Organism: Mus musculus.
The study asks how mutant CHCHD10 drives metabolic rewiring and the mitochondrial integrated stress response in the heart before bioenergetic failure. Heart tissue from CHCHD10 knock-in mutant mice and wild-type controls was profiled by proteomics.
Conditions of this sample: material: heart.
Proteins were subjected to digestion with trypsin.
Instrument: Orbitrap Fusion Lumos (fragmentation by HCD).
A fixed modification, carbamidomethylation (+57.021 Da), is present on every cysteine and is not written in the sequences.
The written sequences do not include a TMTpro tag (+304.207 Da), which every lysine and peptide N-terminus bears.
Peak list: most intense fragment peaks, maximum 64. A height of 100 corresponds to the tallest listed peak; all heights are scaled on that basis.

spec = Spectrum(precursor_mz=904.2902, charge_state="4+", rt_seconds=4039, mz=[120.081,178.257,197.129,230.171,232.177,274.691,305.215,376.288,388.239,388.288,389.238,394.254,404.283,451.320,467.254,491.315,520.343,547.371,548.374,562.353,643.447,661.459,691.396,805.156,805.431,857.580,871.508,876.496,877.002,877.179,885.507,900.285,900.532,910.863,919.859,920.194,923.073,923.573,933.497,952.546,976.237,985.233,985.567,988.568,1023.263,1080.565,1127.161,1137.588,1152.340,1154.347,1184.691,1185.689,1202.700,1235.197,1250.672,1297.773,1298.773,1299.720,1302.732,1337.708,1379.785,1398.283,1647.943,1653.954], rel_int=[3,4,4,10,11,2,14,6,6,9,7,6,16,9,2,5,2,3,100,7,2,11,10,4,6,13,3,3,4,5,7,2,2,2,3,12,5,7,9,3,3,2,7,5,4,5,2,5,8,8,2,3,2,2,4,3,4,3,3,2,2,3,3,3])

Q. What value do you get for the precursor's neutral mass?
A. 3613.132 Da, where the mass equals 4 times (m/z − 1.00728).

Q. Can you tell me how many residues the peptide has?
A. 22 residues long.

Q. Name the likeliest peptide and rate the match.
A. VSAENQFGISKPLKSEEPVIPK
Probability correct: 0.99

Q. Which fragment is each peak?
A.
120.081,immonium F
197.129,int. PV
274.691,y2(2+)
305.215,whole tag
376.288,a1
404.283,b1
451.320,y1
491.315,b2
520.343,int. SK
548.374,y2
562.353,b3
643.447,y3-H2O
661.459,y3
691.396,b4
805.431,b5
857.580,y5
876.496,b11-H2O(2+)
877.002,b11-NH3(2+)
885.507,b11(2+)
919.859,b17(3+)
923.073,y11(2+)
923.573,y11(2+) 13C
933.497,b6
985.233,b19(3+)
985.567,b19(3+) 13C
988.568,int. PLKSEE
1080.565,b7
1137.588,b8
1184.691,y8-H2O
1185.689,y8-H2O 13C
1202.700,y8
1250.672,b9
1337.708,b10

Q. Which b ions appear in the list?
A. b1, b2, b3, b4, b5, b6, b7, b8, b9, b10, b11, b17 and b19.

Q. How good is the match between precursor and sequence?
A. Calculated m/z 904.2882 implies an error of +2.2 ppm.

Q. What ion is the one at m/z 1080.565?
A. Peak at m/z 1080.565, assigned b7: the first 7 residues (VSAENQF), charge 1+.

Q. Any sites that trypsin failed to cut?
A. The count is 1, after K14.